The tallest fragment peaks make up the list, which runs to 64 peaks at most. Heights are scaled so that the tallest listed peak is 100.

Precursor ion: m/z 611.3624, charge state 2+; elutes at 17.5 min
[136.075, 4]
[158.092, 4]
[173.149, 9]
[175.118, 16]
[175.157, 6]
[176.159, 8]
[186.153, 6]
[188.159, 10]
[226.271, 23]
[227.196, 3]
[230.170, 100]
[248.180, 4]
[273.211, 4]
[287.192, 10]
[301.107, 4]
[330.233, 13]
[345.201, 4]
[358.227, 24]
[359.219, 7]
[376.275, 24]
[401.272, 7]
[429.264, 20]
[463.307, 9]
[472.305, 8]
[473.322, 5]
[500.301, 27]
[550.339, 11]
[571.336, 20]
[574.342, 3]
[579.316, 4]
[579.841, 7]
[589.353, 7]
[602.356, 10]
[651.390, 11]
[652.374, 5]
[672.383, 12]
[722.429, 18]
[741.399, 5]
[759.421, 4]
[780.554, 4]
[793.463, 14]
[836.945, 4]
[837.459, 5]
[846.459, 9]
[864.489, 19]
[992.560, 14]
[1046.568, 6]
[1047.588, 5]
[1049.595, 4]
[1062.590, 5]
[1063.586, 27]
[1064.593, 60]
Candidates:
#1 (tmt)-GAAAATSSK(tmt) | 99%
Formula: C46[13C]8H94N12[15N]2O17
Mass error: -2.3 ppm
Matched intensity: 58%
Backbone bonds with an ion: 8 of 8
From protein: Leydig cell tumor 10 kDa protein homolog (C19orf53, Q9UNZ5)
Order taken from the database: none
Ion assignments: 230.170 (cleaved tag), 287.192 (b1), 330.233 (a2), 358.227 (b2), 376.275 (y1), 401.272 (a3), 429.264 (b3), 463.307 (y2), 472.305 (a4), 500.301 (b4), 550.339 (y3), 571.336 (b5), 602.356 (parent-H2O^2), 651.390 (y4), 672.383 (b6), 722.429 (y5), 741.399 (b7-H2O), 759.421 (b7), 793.463 (y6), 846.459 (b8), 864.489 (y7)

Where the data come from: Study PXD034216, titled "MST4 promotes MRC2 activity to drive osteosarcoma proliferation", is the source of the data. The analysed material came from Homo sapiens. Recorded for this sample: strain: SaOS-2; material: osteosarcoma cells; tmt mix: MST4 overexpression and empty vector control, three replicates each. Digestion protease: trypsin. Run on Orbitrap Fusion, fragmented with HCD.